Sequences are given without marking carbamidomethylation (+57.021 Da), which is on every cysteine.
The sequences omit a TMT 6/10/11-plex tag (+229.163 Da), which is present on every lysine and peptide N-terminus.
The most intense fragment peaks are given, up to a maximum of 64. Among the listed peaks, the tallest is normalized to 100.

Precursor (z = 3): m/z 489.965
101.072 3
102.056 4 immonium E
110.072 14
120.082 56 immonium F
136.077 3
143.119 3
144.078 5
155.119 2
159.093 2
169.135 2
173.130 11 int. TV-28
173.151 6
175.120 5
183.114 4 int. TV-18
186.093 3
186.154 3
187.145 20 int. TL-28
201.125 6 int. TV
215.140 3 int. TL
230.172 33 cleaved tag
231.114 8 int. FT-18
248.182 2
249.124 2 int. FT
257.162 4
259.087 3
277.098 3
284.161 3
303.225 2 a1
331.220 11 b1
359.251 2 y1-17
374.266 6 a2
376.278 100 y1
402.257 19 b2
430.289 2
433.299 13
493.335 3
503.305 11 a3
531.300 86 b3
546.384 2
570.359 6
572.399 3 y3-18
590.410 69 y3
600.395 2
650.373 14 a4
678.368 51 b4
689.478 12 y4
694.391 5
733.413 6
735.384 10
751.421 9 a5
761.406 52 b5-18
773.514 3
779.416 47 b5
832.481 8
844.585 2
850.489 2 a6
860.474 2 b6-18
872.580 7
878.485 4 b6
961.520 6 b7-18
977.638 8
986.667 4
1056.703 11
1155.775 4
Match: TAEFTVTLK
ID confidence: 99%
Other contenders: none
Modifications: only the fixed ones
Molecular formula: C62[13C]8H116N12[15N]2O19
Calculated monoisotopic mass: 1466.8750 Da
Share of listed intensity explained: 80%
Cleavages seen: 7 of 8
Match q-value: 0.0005
Organism: Cupriavidus necator
Order not shown by the fragments: T7-L8

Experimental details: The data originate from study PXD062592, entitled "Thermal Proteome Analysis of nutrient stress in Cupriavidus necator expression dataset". Source species: Cupriavidus necator H16. Experimental condition: strain: H16; material: cells. Enzymatic digestion was performed using trypsin. Acquisition instrument: Q Exactive. Note that fragments of known charge are reported as if singly charged.